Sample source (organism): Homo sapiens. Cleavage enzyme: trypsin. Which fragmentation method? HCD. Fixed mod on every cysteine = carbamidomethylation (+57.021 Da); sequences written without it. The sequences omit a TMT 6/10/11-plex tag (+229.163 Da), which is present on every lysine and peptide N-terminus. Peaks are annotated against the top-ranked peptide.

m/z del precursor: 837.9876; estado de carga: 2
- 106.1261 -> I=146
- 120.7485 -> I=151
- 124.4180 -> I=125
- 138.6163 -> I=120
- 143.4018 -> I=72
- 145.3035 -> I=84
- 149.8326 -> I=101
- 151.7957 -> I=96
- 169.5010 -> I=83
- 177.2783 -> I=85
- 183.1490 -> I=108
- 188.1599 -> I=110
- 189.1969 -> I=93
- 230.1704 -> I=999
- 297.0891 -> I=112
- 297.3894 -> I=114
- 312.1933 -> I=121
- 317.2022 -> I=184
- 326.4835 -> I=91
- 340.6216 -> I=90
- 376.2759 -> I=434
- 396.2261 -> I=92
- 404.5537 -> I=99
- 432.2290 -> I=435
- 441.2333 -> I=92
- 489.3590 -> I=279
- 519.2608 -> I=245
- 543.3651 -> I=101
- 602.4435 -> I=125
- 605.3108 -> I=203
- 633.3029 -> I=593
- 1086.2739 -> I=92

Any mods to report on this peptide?
No reportable modification.

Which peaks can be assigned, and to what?
- y1 +K, 376.2759
- y2 +L, 489.3590
- y3 +I, 602.4435
- b1 +S, 317.2022
- b2 +D, 432.2290
- b3 +S, 519.2608
- b4 +N, 633.3029
- a4, 605.3108
- internal PLT, 312.1933
- internal PLTE, 441.2333
- cleaved tag, 230.1704

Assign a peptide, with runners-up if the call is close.
#1 SDSNPLTEILK, probability 99%

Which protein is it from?
Splicing factor 45 (RBM17, Q96I25), residues 291 to 301.